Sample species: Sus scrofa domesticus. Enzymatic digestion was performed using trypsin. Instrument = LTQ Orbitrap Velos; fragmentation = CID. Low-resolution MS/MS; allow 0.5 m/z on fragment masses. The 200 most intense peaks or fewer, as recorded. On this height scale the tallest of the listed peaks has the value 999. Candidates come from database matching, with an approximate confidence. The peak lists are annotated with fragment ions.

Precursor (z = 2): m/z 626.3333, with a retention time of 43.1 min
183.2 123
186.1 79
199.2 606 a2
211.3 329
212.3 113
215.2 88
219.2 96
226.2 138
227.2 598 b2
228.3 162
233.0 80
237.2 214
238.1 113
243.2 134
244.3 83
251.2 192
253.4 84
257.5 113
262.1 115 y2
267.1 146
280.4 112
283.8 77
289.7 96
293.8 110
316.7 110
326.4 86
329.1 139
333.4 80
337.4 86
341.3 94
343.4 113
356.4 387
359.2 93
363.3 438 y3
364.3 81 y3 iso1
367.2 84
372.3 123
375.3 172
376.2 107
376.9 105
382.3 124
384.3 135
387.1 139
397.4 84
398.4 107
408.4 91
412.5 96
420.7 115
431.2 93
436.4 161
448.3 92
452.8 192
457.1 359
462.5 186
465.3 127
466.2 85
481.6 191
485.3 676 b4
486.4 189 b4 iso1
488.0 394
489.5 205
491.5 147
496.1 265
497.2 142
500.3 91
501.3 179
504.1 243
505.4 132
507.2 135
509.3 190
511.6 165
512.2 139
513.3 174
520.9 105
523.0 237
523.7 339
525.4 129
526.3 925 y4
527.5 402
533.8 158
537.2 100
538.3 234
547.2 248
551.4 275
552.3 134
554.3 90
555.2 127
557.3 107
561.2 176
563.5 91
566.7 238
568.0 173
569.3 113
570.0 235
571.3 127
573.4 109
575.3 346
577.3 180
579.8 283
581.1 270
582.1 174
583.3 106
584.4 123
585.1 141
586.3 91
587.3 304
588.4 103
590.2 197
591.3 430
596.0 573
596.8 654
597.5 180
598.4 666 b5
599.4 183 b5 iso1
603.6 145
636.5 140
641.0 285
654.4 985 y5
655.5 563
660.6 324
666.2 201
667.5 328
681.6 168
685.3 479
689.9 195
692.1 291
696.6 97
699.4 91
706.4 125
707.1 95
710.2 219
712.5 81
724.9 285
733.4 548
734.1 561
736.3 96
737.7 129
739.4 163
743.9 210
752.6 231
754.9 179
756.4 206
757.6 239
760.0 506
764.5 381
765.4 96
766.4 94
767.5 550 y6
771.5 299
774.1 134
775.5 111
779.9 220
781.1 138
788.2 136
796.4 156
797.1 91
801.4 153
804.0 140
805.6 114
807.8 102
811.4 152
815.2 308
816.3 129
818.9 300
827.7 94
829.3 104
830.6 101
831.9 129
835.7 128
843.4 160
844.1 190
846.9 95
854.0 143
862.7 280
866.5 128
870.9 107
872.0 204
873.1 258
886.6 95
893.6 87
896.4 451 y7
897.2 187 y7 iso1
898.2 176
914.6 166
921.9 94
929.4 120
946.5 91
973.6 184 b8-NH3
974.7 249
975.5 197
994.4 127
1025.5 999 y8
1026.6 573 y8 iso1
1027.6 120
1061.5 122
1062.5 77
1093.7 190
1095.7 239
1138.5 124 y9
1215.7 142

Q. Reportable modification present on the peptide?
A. No modifications to list.

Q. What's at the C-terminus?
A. Residue: arginine (R).

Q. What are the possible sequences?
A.
1) LIEEIQYTSR (confidence 0.99)